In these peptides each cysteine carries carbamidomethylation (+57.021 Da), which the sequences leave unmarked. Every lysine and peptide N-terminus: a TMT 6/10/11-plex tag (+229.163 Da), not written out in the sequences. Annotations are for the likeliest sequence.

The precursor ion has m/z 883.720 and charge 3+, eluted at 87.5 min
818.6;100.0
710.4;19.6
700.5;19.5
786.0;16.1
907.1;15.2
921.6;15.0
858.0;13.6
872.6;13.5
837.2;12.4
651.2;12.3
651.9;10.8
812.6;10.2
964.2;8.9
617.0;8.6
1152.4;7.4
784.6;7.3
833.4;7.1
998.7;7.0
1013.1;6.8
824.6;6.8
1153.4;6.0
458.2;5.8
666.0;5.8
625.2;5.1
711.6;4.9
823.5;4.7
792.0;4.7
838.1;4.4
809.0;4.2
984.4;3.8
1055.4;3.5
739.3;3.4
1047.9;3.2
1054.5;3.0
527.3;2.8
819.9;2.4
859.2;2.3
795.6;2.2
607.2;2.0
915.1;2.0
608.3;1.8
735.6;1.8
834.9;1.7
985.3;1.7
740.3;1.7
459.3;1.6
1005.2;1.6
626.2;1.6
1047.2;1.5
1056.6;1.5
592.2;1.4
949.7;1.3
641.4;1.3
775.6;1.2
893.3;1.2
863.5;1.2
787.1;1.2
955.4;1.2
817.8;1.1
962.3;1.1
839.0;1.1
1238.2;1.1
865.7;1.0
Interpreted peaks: {"y3": 458.2, "y3 M+1": 459.3, "y4-H3PO4": 527.3, "b10-H3PO4++": 617.0, "y4": 625.2, "y4 M+1": 626.2, "y10-H2O++": 651.2, "b10++": 666.0, "b11-H3PO4++": 700.5, "b5-H3PO4": 710.4, "b5-H3PO4 M+1": 711.6, "y6-H3PO4": 739.3, "b13-H3PO4++": 784.6, "b13++": 833.4, "y6": 837.2, "y6 M+1": 838.1, "b14-H3PO4++": 858.0, "y14++ or y15-H3PO4++": 872.6, "b14++": 907.1, "y15++": 921.6, "b16-H3PO4++": 964.2, "y7": 984.4, "y7 M+1": 985.3, "b16++": 1013.1, "y8": 1055.4, "y8 M+1": 1056.6, "y9": 1152.4, "y9 M+1": 1153.4}
Plausible peptides:
- IAQVS[+79.9663]PGPRDS[+79.9663]PAFPDS[+79.9663]PWR: fairly high, 95%
Calculated monoisotopic mass: 2648.1430 Da | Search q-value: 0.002 | Species: Homo sapiens | Observed mass: 2648.138 Da

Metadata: Organism: Homo sapiens. Recorded for this sample: strain: HEK293T; material: cells; extract: phosphopeptide enrichment (Fe-NTA); fraction: 4. The digestion used trypsin. Instrument and fragmentation method: Orbitrap Fusion Lumos, CID. Fragment masses are of low resolution, good to about 0.5 m/z.